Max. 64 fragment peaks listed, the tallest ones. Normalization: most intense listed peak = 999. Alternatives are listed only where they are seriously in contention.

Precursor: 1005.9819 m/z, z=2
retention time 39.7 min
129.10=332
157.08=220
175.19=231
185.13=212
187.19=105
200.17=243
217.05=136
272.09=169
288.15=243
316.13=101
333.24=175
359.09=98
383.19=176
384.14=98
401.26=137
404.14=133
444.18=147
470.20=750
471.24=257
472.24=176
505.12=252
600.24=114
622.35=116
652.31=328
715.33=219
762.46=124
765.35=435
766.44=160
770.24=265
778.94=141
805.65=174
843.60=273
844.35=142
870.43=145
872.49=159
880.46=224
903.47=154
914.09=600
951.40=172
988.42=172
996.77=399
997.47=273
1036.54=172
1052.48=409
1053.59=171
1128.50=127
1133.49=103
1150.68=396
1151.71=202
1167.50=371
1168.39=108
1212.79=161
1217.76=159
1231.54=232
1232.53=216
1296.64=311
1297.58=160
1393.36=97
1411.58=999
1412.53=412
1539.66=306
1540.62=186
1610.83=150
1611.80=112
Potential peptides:
* AISEAKDEDTADIFTAASR, probability 0.99
Modified residues: none; Molecular formula: C84H135N23O34; Calculated mass: 2009.9542 Da; Intensity explained: 61%; Cleavages seen: 16 of 18; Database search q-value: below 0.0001
Peak annotations:
175.19 → y1
333.24 → y3
404.14 → y4
505.12 → y5
652.31 → y6
765.35 → y7
880.46 → y8
951.40 → y9
1052.48 → y10
1167.50 → y11
1296.64 → y12
1411.58 → y13
1539.66 → y14
770.24 → y14++
1610.83 → y15
870.43 → y16++
914.09 → y17++
185.13 → b2
272.09 → b3
401.26 → b4
472.24 → b5
600.24 → b6
715.33 → b7
844.35 → b8
316.13 → y3-NH3
383.19 → b4-H2O
444.18 → a5
157.08 → a2 or y1-H2O
996.77 → p-H2O++
766.44 → y7 isotope
1053.59 → y10 isotope
1168.39 → y11 isotope
1297.58 → y12 isotope
1412.53 → y13 isotope
1540.62 → y14 isotope
1611.80 → y15 isotope

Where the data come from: Peptides were generated by digestion with trypsin. Note that the data were acquired on Orbitrap Fusion with HCD fragmentation. MS2 resolution: low (0.5 m/z tolerance).